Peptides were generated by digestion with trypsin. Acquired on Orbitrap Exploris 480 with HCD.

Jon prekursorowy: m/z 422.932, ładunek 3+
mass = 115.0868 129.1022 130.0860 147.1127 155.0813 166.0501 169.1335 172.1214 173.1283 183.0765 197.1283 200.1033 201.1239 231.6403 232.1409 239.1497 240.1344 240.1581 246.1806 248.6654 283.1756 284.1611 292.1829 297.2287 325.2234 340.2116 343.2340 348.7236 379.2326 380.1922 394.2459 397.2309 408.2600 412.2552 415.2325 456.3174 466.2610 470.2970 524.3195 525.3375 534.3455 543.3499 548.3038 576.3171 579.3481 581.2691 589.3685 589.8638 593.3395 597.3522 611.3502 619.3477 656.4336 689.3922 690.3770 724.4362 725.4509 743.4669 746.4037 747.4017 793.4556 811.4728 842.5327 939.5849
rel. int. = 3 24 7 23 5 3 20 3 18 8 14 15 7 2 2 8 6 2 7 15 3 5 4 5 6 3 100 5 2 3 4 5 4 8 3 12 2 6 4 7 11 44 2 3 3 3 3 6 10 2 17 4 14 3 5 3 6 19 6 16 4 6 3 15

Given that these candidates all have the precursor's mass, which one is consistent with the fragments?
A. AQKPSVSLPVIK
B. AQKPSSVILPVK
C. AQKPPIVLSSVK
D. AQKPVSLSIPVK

D: AQKPVSLSIPVK.

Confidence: 99%
Annotation: 129.1022 y1-H2O; 130.0860 y1-NH3; 147.1127 y1; 169.1335 int(PV-CO); 172.1214 y3²⁺; 173.1283 int(SL-CO); 183.0765 b2-NH3; 197.1283 int(PV); 200.1033 b2; 201.1239 int(SL); 246.1806 y2; 284.1611 int(PVS); 325.2234 y3-H2O; 343.2340 y3; 397.2309 b8-H2O²⁺; 412.2552 int(KPVS); 456.3174 y4; 470.2970 y9²⁺; 524.3195 b5; 525.3375 y5-H2O; 534.3455 y10²⁺; 543.3499 y5; 589.3685 y11-H2O²⁺; 589.8638 y11-NH3²⁺; 593.3395 b6-H2O; 611.3502 b6; 656.4336 y6; 724.4362 b7; 725.4509 y7-H2O; 743.4669 y7; 793.4556 b8-H2O; 811.4728 b8; 842.5327 y8; 939.5849 y9